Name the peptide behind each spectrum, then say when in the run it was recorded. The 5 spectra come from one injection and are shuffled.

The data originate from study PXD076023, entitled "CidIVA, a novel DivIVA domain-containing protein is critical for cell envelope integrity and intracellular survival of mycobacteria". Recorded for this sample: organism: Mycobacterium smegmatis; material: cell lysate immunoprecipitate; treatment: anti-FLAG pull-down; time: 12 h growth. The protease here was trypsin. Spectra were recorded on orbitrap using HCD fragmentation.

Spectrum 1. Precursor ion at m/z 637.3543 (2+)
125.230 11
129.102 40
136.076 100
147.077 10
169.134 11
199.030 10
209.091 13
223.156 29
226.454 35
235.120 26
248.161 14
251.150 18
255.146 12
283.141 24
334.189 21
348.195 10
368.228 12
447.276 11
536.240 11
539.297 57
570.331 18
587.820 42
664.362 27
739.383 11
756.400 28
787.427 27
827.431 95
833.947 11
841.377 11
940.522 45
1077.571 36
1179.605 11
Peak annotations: 169.134 (a2), 223.156 (internal HI-CO), 235.120 (internal PH), 251.150 (internal HI), 255.146 (y2-NH3), 334.189 (b3), 447.276 (b4), 539.297 (y10^2+), 570.331 (y5), 587.820 (y11^2+), 739.383 (y7-NH3), 756.400 (y7), 827.431 (y8), 940.522 (y9), 1077.571 (y10)
Peptide: VPHIAGEAQVPR
Conf.: 99%
tR = 22.3 min

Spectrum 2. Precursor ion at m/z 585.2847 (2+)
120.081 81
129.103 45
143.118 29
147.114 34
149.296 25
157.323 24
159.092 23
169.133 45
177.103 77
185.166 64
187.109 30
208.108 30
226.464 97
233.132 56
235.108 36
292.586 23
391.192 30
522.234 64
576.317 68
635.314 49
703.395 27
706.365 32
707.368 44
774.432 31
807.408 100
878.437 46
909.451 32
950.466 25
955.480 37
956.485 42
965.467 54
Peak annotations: 120.081 (Imm-F), 177.103 (a2), 391.192 (y3), 522.234 (y4), 635.314 (y5), 706.365 (y6), 807.408 (y7), 878.437 (y8), 965.467 (y9)
Peptide: GFSATALMESR
Conf.: 99%
tR = 36.2 min

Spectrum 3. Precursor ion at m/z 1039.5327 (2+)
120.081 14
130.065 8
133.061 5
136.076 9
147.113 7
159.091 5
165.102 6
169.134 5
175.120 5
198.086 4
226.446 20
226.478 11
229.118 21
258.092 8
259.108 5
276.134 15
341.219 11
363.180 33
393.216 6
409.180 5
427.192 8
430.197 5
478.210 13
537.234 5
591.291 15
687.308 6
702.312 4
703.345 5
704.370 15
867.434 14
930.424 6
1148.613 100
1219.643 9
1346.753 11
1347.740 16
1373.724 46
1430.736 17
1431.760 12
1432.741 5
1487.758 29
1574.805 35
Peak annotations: 120.081 (Imm-F), 136.076 (Imm-Y), 175.120 (y1), 229.118 (b2), 276.134 (internal FQ), 363.180 (y3), 478.210 (y4), 591.291 (y5), 687.308 (b7-H2O), 704.370 (y6), 867.434 (y7), 930.424 (b10), 1148.613 (y10), 1219.643 (y11), 1373.724 (y13), 1430.736 (y14), 1487.758 (b15), 1574.805 (y16)
Peptide: VEFQSGGPGAPALYLLDGMR
Conf.: 90%
tR = 53.7 min

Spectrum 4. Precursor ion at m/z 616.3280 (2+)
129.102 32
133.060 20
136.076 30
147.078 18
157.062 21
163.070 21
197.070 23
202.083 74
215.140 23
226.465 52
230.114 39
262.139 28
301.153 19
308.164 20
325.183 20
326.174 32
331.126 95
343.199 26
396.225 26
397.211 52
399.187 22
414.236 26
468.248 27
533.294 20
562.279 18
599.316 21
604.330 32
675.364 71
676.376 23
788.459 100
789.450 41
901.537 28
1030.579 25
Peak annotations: 129.102 (y1-H2O), 202.083 (b2), 230.114 (internal ATG), 262.139 (y2), 301.153 (internal AATG), 331.126 (b3), 343.199 (internal ATGI), 414.236 (y4-H2O), 533.294 (y5), 604.330 (y6), 675.364 (y7), 788.459 (y8), 901.537 (y9), 1030.579 (y10)
Peptide: SNEILAATGIDK
Conf.: 99%
tR = 33.2 min

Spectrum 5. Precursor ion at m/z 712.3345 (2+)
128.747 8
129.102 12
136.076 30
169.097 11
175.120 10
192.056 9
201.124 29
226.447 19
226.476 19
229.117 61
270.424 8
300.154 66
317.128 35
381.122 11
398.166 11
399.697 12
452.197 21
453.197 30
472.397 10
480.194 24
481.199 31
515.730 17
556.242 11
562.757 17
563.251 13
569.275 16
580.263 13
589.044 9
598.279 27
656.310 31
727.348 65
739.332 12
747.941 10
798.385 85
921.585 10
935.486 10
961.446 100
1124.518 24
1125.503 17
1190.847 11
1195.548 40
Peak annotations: 136.076 (Imm-Y), 175.120 (y1), 201.124 (a2), 229.117 (b2), 300.154 (b3), 399.697 (y8^2+), 562.757 (y10^2+), 569.275 (y5), 598.279 (y11^2+), 656.310 (y6), 727.348 (y7), 798.385 (y8), 961.446 (y9), 1124.518 (y10), 1195.548 (y11)
Peptide: VEAYYAASHEGAR
Conf.: 99%
tR = 14.4 min